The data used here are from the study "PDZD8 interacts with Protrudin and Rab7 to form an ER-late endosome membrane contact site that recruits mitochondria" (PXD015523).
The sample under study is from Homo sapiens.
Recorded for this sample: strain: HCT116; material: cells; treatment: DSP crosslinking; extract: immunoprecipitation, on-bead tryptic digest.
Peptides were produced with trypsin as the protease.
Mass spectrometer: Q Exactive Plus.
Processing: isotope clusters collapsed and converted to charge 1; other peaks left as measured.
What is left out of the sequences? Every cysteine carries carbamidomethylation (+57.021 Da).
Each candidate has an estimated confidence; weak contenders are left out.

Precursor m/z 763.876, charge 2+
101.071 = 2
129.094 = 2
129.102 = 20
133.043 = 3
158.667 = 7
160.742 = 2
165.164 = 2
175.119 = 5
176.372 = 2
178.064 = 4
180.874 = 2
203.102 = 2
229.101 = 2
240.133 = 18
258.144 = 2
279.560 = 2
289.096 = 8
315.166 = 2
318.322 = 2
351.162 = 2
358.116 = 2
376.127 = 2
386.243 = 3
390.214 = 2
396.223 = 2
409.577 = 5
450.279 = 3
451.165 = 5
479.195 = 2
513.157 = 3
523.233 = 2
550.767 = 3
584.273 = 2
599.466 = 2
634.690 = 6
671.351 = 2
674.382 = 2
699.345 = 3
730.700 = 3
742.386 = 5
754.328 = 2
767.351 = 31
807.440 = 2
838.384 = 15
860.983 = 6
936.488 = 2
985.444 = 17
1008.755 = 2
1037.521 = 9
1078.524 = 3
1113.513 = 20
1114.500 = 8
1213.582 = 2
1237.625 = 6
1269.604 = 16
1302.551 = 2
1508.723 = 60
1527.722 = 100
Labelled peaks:
175.119  y1+ +R
523.233  y4+ +STC
767.351  y6+ +PF
838.384  y7+ +A
985.444  y8+ +F
1113.513  y9+ +Q
1269.604  y11+ +GV
699.345  y12++ +K
258.144  b2+ +EK
315.166  b3+ +G
240.133  b2-H2O+
396.223  b4-H2O+
671.351  b6-H2O+
742.386  b7-H2O+
101.071  imm Q
133.043  imm C(cam)
Sequence: EKGVQFAPFSTCR (99%)
Formula: C67H103N19O20S
Theoretical neutral mass: 1525.7347 Da
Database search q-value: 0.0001
Protein match: Alkyldihydroxyacetonephosphate synthase, peroxisomal (AGPS, O00116)
Order not shown by the fragments: P8-F9, S10-C12